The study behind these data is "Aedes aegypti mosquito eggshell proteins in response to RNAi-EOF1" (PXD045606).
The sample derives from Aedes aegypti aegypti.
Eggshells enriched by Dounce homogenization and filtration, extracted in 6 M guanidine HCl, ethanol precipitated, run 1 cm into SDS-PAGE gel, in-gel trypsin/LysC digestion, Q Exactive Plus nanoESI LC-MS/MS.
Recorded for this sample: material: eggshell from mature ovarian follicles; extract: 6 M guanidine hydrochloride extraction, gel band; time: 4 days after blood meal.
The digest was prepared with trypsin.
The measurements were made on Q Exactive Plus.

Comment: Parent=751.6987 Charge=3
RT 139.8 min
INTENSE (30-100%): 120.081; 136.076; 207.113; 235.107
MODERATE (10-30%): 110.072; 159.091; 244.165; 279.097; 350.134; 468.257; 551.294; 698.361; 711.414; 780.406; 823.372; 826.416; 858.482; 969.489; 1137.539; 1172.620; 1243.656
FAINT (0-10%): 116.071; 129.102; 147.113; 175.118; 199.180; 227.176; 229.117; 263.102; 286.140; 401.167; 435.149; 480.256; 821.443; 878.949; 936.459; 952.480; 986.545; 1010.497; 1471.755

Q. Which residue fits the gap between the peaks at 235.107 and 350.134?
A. That is a gap of 115.027, so it matches aspartate (D) (residue mass 115.027).

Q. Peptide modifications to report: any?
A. No modifications to list.

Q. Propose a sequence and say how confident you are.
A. AYDFDGIDLAWQFPQNKPK (high, 90%)

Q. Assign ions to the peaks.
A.
immonium F 120.08
y1-H2O 129.10
immonium Y 136.08
y1 147.11
immonium W 159.09
a2 207.11
internal-ID 229.12
b2 235.11
y2 244.17
internal-DF 263.10
internal-YD 279.10
internal-DGI 286.14
b3 350.13
internal-DGID 401.17
internal-DFDG 435.15
internal-PQNK 468.26
y6 711.41
y14++ 821.44
y7 858.48
y15++ 878.95
y16++ 952.48
y8 986.55
y9 1172.62
y10 1243.66
y12 1471.76

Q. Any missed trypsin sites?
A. The peptide contains none.

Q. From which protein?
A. Uncharacterized protein (5573132, A0A1S4F0F9), residues 146 to 164 (not unique: other genes encoding it, 2).

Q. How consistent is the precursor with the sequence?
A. Since the calculated m/z is 751.7040, the error works out to -7.1 ppm.